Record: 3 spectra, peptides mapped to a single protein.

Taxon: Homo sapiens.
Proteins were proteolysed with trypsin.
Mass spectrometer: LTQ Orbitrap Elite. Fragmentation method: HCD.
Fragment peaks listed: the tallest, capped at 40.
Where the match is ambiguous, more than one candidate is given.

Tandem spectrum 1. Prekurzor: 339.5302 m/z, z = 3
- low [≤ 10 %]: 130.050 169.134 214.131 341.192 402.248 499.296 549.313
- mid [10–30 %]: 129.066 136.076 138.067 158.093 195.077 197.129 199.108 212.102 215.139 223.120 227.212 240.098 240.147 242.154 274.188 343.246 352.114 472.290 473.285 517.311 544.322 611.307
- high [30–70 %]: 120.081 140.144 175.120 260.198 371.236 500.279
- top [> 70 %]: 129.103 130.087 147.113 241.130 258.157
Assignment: TRLEQELK
Estimated confidence: 0.98
Identified fragments:
m/z 129.103: y1-H2O
m/z 130.087: y1-NH3
m/z 147.113: y1
m/z 240.147: b2-H2O
m/z 241.130: b2-NH3
m/z 258.157: b2
m/z 260.198: y2
m/z 343.246: a3
m/z 371.236: b3
m/z 472.290: a4
m/z 499.296: y4-H2O
m/z 500.279: b4

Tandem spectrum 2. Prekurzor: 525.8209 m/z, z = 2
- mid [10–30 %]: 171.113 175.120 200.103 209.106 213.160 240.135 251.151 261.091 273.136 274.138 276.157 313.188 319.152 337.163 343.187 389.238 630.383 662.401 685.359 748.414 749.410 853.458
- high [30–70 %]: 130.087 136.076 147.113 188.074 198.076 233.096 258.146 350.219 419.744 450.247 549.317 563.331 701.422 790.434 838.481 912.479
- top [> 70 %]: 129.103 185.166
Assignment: VLHAQILEK
Estimated confidence: 0.99
Identified fragments:
m/z 129.103: y1-H2O
m/z 130.087: y1-NH3
m/z 147.113: y1
m/z 185.166: a2
m/z 200.103: internal-AQ
m/z 209.106: internal-HA
m/z 213.160: b2
m/z 251.151: internal-LH
m/z 258.146: y2-H2O
m/z 276.157: y2
m/z 313.188: internal-AQI
m/z 337.163: internal-HAQ
m/z 350.219: b3
m/z 389.238: y3
m/z 419.744: y7++
m/z 450.247: internal-LHAQ
m/z 549.317: b5
m/z 630.383: y5
m/z 662.401: b6
m/z 701.422: y6
m/z 838.481: y7

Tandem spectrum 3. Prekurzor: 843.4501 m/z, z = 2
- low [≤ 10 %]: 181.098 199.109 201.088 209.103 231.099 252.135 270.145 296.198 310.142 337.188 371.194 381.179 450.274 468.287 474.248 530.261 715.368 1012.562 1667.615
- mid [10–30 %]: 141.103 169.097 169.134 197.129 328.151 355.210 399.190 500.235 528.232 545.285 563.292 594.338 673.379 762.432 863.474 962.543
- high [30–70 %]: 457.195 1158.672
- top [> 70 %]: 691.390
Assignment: APTEEPVVTAPPAAHAK
Estimated confidence: 0.99
Identified fragments:
m/z 141.103: a2
m/z 169.097: b2
m/z 169.134: internal-PV-CO
m/z 181.098: internal-PT-H2O
m/z 197.129: internal-PV
m/z 199.109: internal-PT
m/z 209.103: internal-AH
m/z 231.099: internal-TE
m/z 252.135: b3-H2O
m/z 270.145: b3
m/z 296.198: internal-PVV
m/z 310.142: internal-PTE-H2O
m/z 328.151: internal-PTE
m/z 337.188: internal-APPA
m/z 355.210: y3
m/z 371.194: a4
m/z 381.179: b4-H2O
m/z 399.190: b4
m/z 457.195: internal-PTEE
m/z 468.287: internal-PVVTA
m/z 474.248: internal-PPAAH
m/z 500.235: a5
m/z 528.232: b5
m/z 545.285: internal-PPAAHA
m/z 594.338: y6
m/z 691.390: y7
m/z 762.432: y8
m/z 863.474: y9
m/z 962.543: y10
m/z 1158.672: y12

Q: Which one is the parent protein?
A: Angiomotin-like protein 2 (AMOTL2, Q9Y2J4).

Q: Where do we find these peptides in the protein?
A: TRLEQELK (512-519), VLHAQILEK (631-639), APTEEPVVTAPPAAHAK (704-720).

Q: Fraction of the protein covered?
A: 34 of the 779 residues, or 4%.